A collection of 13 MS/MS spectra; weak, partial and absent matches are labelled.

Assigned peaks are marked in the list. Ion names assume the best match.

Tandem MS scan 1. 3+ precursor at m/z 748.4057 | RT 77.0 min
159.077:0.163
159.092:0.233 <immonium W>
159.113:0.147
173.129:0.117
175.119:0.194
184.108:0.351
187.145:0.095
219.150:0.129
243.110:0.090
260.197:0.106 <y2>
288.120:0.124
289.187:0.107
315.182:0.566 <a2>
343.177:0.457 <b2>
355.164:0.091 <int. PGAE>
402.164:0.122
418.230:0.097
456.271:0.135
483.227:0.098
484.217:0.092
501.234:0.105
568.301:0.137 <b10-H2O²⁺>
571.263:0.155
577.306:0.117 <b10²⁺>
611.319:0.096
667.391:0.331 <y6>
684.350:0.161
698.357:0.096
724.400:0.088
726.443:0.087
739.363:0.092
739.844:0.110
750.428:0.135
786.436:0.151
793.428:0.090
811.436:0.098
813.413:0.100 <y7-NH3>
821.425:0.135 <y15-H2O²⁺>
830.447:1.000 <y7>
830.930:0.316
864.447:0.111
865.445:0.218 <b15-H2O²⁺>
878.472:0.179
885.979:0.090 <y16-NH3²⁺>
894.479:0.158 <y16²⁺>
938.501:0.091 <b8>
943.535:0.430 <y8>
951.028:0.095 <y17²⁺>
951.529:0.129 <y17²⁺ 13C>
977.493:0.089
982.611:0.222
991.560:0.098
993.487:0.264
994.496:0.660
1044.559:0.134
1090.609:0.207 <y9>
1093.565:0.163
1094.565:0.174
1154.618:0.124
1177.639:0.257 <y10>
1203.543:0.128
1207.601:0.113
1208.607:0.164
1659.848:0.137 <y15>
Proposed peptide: (+57.02)-VWIKPGAEQSFLYGNHVLK
Assignment confidence: 65%
Other contenders: none of these - 35%
Measured neutral mass: 2242.195 Da

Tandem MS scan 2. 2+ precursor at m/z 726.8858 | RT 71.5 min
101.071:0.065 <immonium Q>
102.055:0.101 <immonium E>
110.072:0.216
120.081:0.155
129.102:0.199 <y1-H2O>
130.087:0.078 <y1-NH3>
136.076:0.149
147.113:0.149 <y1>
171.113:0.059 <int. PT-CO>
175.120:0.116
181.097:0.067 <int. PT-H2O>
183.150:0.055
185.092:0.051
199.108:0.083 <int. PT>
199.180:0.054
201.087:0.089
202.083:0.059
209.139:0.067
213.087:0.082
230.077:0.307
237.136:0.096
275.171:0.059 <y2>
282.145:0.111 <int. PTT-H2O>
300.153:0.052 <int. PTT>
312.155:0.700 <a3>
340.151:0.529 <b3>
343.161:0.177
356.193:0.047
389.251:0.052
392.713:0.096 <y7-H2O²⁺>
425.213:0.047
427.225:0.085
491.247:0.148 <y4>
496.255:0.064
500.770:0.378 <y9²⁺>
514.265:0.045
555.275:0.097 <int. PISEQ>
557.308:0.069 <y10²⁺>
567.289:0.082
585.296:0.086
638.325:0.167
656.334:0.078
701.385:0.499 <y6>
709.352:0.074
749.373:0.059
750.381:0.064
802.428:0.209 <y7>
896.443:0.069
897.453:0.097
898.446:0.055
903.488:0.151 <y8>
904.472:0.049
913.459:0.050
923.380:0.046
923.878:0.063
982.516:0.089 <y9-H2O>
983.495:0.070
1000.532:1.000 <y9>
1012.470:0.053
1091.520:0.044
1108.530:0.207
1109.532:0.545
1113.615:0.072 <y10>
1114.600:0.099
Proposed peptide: D(-18.01)EILPTTPISEQK
Assignment confidence: 65%
Other contenders: DE(-18.01)ILPTTPISEQK - 25%
These differ only in where the modification sits.
Measured neutral mass: 1451.757 Da

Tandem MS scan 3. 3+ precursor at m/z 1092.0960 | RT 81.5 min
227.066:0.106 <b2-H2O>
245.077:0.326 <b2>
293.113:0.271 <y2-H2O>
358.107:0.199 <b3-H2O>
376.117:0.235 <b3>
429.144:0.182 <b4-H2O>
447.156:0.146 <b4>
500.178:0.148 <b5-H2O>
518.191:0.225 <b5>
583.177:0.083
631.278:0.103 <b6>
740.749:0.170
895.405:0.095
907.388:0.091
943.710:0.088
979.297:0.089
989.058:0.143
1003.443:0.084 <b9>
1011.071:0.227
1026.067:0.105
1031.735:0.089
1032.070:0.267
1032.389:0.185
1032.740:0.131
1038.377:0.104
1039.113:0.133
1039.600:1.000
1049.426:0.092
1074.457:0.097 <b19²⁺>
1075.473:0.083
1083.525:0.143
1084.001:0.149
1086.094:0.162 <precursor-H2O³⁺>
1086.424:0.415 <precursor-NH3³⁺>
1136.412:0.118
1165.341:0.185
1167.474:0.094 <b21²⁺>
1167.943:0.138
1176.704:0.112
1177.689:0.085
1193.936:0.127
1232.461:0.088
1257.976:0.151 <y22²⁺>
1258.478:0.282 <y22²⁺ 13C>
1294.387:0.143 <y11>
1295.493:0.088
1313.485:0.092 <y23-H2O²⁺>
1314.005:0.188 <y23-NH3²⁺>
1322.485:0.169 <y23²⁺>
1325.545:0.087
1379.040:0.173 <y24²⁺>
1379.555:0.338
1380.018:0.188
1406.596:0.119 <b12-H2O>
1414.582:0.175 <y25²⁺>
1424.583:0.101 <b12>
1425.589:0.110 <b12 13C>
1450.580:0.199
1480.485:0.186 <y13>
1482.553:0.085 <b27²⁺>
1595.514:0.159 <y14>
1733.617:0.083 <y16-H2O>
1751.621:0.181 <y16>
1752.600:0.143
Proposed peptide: EDMAALEKDYEEVGVDSVEGEGEEEGEEY with a potassium ion in place of a proton (+37.956 Da) (unlocalised)
Assignment confidence: 90%
Measured neutral mass: 3273.266 Da

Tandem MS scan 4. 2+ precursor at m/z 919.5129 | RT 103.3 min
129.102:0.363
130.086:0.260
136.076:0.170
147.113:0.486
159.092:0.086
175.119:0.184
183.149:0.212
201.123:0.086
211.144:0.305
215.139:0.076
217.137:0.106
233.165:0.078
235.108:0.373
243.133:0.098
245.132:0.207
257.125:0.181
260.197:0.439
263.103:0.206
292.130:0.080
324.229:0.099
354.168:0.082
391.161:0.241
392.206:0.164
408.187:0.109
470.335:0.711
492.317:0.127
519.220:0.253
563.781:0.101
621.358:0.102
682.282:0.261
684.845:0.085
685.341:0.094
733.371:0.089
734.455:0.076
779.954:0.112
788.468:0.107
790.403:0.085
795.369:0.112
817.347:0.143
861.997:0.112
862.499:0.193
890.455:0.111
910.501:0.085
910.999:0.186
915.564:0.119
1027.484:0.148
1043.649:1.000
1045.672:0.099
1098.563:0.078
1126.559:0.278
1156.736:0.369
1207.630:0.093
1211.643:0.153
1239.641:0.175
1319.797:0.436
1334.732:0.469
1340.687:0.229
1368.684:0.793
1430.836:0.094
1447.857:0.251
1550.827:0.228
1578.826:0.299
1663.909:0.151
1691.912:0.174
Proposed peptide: unknown
Measured neutral mass: 1837.011 Da

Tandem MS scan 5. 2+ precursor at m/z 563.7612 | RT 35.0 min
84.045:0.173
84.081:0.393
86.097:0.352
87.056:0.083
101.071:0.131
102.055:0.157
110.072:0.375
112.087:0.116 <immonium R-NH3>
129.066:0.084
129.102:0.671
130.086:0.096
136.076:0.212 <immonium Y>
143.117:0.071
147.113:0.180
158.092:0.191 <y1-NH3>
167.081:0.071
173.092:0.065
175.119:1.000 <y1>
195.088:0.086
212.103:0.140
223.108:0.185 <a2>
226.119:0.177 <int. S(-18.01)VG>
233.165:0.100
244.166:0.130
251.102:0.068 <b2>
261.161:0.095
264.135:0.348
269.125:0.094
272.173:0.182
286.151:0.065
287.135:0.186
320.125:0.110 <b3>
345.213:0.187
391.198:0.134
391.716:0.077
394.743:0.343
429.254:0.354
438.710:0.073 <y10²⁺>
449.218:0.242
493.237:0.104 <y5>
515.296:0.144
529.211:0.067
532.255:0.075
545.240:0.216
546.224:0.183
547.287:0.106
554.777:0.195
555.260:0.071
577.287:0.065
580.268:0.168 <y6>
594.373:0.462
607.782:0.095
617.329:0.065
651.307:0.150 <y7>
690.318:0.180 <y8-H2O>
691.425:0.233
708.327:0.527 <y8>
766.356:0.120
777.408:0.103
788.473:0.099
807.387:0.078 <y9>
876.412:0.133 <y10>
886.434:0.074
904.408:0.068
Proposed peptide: SYS(-18.01)VGASGSSSR
Assignment confidence: 90%
Monoisotopic mass: 1125.5051 Da | Bond coverage: 7 of 11 | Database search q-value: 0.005 | Measured neutral mass: 1125.508 Da

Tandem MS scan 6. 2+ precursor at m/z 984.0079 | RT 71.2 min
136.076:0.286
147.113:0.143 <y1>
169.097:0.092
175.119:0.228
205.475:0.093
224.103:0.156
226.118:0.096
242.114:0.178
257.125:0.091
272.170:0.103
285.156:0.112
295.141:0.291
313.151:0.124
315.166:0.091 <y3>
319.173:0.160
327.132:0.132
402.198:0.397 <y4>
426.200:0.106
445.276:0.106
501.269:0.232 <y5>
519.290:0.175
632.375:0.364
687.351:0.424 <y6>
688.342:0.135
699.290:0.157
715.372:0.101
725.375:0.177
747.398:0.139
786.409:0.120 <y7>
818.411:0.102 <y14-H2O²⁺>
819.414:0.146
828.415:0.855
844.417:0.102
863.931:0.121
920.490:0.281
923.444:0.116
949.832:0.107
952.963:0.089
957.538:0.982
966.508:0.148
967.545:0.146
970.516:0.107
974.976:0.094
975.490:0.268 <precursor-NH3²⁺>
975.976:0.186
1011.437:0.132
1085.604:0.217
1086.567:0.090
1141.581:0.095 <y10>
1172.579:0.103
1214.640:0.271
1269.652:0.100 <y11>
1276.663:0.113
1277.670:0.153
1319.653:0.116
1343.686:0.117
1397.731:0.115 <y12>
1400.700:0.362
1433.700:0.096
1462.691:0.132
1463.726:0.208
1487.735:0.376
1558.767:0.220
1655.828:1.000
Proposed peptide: EAIQQQQNQLVWVSE(-18.01)GK
Assignment confidence: 20%
Other contenders: EAIQQQQNQLVWVS(-18.01)EGK - 10%; none of these - 70%
These differ only in where the modification sits.
Measured neutral mass: 1966.001 Da

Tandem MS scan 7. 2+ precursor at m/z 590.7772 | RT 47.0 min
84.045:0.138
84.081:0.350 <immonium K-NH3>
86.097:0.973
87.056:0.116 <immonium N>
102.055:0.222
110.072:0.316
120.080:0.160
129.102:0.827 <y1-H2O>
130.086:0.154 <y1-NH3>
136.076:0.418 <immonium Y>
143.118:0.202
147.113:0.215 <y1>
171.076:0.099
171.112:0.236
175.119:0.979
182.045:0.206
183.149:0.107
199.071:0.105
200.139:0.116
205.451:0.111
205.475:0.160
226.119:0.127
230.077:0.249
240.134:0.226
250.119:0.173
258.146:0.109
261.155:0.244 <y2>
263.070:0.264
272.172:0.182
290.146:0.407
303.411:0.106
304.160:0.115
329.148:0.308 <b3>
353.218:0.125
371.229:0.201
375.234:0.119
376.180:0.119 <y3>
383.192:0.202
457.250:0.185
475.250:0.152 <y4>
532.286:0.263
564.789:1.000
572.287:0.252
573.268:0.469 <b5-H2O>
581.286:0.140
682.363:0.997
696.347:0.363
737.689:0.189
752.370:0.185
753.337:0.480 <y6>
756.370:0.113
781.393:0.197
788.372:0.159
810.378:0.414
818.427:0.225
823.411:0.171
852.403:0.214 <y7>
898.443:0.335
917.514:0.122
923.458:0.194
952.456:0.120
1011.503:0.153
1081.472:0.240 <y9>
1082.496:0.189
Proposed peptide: VN(+0.98)NVYDVDNK
Assignment confidence: 90%
Other contenders: VNN(+0.98)VYDVDNK - 10%
These differ only in where the modification sits.
Monoisotopic mass: 1179.5408 Da | Bond coverage: 7 of 9 | Measured neutral mass: 1179.540 Da

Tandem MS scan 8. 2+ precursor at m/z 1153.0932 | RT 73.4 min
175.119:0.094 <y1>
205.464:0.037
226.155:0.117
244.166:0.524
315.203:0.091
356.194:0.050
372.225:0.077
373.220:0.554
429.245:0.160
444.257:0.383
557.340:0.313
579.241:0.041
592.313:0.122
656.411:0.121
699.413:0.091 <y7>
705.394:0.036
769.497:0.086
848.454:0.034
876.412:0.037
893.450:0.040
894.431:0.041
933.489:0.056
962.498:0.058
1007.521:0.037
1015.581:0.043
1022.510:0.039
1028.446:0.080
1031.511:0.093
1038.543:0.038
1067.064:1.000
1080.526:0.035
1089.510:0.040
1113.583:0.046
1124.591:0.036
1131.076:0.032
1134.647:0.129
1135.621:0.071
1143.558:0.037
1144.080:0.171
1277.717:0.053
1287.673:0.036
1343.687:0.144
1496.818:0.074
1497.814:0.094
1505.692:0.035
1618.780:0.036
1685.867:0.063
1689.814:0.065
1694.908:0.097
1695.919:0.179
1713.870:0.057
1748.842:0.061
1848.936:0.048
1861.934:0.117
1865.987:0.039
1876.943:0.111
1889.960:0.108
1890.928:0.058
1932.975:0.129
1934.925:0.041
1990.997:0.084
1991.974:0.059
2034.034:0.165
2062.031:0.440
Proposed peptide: SEYTQPTPIQC(+71.04)QGVPVALSGR isolated at M+3
Assignment confidence: 20%
Other contenders: M(+15.99)AELEKLQAELQGAVRTNER isolated at M+3 - 10%; SEYTQPTPIQC(+71.04)Q(+0.98)GVPVALSGR isolated at M+2 - 5%; SEYTQPTPIQ(+0.98)C(+71.04)QGVPVALSGR isolated at M+2 - 5%; none of these - 60%
Measured neutral mass: 2304.172 Da (M+3 peak)

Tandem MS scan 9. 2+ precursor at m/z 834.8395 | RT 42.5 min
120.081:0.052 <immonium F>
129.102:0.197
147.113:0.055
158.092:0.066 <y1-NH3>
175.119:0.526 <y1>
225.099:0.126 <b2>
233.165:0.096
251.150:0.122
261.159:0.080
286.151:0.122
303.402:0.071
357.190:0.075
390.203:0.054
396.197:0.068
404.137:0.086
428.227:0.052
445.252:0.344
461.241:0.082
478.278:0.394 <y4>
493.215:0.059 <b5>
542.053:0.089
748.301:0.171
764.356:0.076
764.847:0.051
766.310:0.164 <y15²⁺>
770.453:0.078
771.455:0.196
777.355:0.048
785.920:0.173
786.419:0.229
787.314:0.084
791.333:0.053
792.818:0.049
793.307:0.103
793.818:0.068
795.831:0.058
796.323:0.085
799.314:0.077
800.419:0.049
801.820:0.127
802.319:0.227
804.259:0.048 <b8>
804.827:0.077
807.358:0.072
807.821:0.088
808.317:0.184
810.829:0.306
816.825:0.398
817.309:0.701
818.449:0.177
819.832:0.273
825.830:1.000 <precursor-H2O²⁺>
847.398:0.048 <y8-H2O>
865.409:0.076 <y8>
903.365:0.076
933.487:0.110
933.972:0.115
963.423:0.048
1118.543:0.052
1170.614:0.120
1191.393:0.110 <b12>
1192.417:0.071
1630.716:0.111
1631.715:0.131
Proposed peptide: HSGPNSADSANDGFVR + a calcium ion in place of two protons (+37.947 Da) (site open)
Assignment confidence: 40%
Other contenders: none of these - 60%
Measured neutral mass: 1667.664 Da

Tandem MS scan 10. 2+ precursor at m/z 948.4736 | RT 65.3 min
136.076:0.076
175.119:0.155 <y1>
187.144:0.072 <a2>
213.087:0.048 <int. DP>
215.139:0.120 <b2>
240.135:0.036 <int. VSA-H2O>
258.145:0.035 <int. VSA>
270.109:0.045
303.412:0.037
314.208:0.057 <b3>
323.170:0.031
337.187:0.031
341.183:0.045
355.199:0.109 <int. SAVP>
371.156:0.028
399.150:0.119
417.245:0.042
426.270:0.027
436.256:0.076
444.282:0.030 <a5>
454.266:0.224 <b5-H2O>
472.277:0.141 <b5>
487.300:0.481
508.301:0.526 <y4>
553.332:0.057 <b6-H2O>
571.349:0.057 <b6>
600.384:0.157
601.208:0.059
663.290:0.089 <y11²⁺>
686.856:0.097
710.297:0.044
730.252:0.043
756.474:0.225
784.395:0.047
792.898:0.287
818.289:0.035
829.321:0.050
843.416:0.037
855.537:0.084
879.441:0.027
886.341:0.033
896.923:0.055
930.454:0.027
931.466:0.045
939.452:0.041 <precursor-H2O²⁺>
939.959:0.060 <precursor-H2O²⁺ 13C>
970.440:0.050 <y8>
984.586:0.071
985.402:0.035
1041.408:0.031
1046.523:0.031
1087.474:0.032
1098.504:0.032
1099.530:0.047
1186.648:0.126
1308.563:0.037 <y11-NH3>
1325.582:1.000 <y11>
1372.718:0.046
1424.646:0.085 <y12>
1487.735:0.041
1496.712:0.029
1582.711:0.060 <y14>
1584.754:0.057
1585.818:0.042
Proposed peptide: TLVSAVPEESEMDPHVR
Assignment confidence: 80%
Other contenders: none of these - 20%
Measured neutral mass: 1894.933 Da

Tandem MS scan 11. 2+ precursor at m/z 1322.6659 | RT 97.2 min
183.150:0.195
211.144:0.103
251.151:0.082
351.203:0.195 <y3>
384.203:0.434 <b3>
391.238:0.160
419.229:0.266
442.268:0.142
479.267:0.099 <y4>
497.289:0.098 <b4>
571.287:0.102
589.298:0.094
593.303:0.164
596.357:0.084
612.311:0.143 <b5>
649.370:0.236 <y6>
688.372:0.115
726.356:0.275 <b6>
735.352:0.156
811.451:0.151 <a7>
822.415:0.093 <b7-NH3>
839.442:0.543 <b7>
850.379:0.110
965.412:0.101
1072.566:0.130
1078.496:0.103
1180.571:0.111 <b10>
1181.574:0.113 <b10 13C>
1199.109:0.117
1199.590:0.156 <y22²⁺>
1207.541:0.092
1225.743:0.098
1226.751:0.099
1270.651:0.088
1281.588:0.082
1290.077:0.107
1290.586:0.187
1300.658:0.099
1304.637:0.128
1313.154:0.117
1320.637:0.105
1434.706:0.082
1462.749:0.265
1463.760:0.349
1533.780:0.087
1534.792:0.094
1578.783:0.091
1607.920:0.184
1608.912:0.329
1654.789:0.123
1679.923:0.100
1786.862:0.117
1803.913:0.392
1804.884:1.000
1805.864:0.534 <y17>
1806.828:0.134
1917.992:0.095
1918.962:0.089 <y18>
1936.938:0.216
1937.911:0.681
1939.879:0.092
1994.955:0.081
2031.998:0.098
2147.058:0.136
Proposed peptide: FVHLDNLPEDGLQCVLCVGLQFGK
Assignment confidence: 90%
Monoisotopic mass: 2643.3189 Da | Bond coverage: 10 of 23 | Measured neutral mass: 2643.317 Da

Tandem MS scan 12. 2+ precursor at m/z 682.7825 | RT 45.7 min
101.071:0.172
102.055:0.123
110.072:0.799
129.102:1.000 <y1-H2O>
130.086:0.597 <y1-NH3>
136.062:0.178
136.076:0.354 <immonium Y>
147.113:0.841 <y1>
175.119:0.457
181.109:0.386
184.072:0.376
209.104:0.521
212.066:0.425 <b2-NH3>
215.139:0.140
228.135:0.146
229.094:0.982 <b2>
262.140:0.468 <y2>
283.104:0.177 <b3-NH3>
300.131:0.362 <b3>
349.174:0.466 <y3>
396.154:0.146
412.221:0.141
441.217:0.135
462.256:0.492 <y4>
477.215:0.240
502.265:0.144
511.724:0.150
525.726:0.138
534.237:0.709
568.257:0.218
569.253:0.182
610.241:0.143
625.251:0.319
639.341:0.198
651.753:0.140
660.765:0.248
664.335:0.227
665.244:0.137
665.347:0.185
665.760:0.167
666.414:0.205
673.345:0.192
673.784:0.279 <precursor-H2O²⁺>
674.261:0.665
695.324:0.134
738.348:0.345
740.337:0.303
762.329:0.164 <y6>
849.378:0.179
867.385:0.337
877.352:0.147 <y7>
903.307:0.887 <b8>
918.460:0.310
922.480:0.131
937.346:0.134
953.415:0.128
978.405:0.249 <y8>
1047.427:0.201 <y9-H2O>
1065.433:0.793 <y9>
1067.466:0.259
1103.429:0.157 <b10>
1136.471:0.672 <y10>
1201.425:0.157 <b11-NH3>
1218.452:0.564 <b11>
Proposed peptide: NNASTDYDLSDK with a sodium ion in place of a proton (+21.982 Da) (unlocalised)
Assignment confidence: 90%
Measured neutral mass: 1363.550 Da

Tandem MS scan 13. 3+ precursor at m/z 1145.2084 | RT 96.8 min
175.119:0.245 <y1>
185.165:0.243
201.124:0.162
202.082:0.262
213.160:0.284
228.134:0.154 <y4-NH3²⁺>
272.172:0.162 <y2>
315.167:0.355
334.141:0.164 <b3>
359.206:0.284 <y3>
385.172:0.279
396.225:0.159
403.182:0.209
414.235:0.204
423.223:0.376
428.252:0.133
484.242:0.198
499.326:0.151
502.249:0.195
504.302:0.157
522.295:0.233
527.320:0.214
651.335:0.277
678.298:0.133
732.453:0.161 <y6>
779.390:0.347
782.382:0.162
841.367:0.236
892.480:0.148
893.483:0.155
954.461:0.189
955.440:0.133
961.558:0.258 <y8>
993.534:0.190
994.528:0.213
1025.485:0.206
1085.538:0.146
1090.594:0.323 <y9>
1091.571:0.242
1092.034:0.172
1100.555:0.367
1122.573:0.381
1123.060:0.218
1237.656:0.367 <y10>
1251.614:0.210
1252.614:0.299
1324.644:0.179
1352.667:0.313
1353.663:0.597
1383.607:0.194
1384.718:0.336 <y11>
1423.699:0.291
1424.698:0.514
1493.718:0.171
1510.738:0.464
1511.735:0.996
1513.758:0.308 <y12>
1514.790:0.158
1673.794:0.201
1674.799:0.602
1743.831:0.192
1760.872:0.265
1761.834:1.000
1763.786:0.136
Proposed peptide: FGEYQFLM(+15.99)EKEDGESLEFFETQFILSPR isolated at M+1
Assignment confidence: 90%
Monoisotopic mass: 3431.5908 Da | Bond coverage: 10 of 27 | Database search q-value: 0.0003 | Measured neutral mass: 3432.603 Da (M+1 peak)

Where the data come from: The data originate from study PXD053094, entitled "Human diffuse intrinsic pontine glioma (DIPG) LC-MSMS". Sample origin: Homo sapiens. Sample details: material: anti-Flag immunoprecipitate from whole-cell lysate; extract: Flag affinity pull-down, SDS-PAGE gel bands. The enzyme used for digestion was trypsin. Spectra were acquired by HCD fragmentation; the instrument was Q Exactive HF.